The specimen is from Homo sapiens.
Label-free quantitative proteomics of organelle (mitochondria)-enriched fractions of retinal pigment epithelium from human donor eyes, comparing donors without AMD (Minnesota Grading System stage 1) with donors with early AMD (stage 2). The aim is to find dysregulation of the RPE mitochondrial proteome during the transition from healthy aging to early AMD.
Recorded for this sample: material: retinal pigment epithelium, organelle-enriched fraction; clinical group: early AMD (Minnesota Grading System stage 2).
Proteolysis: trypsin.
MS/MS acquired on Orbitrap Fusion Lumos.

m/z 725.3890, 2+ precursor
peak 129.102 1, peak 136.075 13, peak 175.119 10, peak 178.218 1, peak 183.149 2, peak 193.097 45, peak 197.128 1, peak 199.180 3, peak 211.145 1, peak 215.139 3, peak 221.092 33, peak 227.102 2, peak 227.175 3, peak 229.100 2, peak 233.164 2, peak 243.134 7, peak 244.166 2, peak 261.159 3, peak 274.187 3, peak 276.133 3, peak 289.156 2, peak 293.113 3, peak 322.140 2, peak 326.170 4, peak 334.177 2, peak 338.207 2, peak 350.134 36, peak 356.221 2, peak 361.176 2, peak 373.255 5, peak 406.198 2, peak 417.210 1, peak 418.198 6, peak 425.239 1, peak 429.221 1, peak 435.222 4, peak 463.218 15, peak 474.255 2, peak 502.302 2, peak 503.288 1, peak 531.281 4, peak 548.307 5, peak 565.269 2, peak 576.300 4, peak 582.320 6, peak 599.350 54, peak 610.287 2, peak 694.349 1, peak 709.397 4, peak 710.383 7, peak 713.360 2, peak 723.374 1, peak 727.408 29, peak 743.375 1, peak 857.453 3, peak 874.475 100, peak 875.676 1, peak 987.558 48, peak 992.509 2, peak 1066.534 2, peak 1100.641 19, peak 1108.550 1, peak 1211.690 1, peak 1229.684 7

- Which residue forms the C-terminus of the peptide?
  Arginine [R].

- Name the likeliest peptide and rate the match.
  - GYELLFQPEVVR: confident

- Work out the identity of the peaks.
  175.12 -> y1 +R | 274.19 -> y2 +V | 373.26 -> y3 +V | 502.30 -> y4 +E | 599.35 -> y5 +P | 727.41 -> y6 +Q | 874.48 -> y7 +F | 987.56 -> y8 +L | 1100.64 -> y9 +L | 1229.68 -> y10 +E | 221.09 -> b2 +GY | 350.13 -> b3 +E | 463.22 -> b4 +L | 576.30 -> b5 +L | 723.37 -> b6 +F | 582.32 -> y5-NH3 | 709.40 -> y6-H2O | 710.38 -> y6-NH3 | 857.45 -> y7-NH3 | 193.10 -> a2 | 322.14 -> a3 | 435.22 -> a4 | 548.31 -> a5 | 199.18 -> internal-LL-CO | 215.14 -> internal-EL-CO | 227.10 -> internal-PE | 227.18 -> internal-LL | 233.16 -> internal-LF-CO | 243.13 -> internal-EL | 261.16 -> internal-LF | 276.13 -> internal-FQ | 293.11 -> internal-YE | 326.17 -> internal-PEV | 406.20 -> internal-YEL | 425.24 -> internal-PEVV | 503.29 -> internal-ELLF | 136.08 -> imm(Y)

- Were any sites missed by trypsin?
  None were missed.

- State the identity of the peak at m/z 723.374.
  The peak at m/z 723.374 is the ion b6, which here means the first 6 residues (GYELLF), charge 1+.